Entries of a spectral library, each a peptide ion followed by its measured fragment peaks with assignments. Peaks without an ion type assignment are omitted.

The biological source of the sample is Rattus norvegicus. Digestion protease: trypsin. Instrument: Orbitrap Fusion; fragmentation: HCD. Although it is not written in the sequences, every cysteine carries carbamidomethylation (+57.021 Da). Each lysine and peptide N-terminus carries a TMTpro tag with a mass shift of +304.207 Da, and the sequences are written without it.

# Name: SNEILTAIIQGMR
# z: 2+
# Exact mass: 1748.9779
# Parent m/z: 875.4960
mz & rel_int [%] & Ion \\
175.119 & 98 & y1 \\
305.214 & 100 & tag ion \\
392.246 & 39 & b1 \\
491.240 & 21 & y4 \\
506.291 & 20 & b2 \\
607.338 & 22 & a3 \\
635.331 & 63 & b3 \\
748.416 & 36 & b4 \\
788.446 & 24 & y7 \\
861.501 & 24 & b5 \\
866.984 & 25 & prec-NH3^2 \\
889.492 & 35 & y8 \\
1002.576 & 23 & y9 \\
1015.574 & 19 & b7-H2O \\
1115.662 & 27 & y10 \\
1244.706 & 17 & y11 \\
//
Confidence: 99%